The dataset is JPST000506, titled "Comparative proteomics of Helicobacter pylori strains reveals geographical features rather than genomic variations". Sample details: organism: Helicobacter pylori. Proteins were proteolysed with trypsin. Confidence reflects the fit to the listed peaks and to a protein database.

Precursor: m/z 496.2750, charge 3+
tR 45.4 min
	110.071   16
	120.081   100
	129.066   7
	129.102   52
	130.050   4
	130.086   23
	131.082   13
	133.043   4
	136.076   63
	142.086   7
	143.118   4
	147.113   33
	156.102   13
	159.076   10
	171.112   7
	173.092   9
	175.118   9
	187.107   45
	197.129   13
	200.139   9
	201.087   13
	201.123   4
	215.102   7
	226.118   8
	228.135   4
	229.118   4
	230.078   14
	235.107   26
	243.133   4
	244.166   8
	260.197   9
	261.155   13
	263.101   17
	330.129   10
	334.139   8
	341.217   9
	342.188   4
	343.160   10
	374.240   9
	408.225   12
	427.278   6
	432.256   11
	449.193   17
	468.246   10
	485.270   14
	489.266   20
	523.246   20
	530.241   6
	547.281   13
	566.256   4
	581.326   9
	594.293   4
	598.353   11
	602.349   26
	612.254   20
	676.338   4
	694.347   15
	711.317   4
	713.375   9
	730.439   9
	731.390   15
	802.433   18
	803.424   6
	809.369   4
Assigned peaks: y1 +K (147.113) | y2 +I (260.197) | y3 +N (374.240) | y4 +D (489.266) | y5 +I (602.349) | y6 +E (731.390) | y7 +A (802.433) | b4 (485.270) | b5 +L (598.353) | y1-18 (129.102) | y1-17 (130.086) | y6-18 (713.375) | b4-17 (468.246) | b5-17 (581.326) | int(IDN) (343.160)
Likeliest peptide: KLENLSAEIDNIK, probability 0.99
Modifications: none | Chemical formula: C64H111N17O23 | Share of listed intensity explained: 30% | Bond coverage: 9 of 12 | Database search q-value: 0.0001 | Neutral mass: 1485.803 Da | Residues whose order the peaks leave open: K1-N4